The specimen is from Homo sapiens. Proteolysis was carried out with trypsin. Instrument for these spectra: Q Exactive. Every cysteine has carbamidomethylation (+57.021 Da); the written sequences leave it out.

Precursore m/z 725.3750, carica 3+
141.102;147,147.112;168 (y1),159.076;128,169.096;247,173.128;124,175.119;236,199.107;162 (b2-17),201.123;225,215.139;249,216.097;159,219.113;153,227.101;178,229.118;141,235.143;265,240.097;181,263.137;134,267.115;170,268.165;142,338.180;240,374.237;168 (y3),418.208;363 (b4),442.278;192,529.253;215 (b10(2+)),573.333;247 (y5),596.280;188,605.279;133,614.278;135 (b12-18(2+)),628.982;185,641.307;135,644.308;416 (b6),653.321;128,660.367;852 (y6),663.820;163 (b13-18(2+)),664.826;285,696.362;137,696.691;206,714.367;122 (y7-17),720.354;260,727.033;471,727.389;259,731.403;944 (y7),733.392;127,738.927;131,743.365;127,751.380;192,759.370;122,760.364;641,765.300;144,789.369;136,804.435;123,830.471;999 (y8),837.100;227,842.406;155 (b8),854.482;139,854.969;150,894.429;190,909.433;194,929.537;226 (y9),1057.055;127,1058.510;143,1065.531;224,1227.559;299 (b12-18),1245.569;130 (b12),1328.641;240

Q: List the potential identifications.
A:
  KSMAPEPTQSSTVVASAQQVK (confidence 99%)

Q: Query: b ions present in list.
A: b4, b6, b8, b10 and b12.

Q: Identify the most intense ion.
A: Ion: y8. m/z: 830.471. Corresponds to the last 8 residues (VASAQQVK), charge 1+.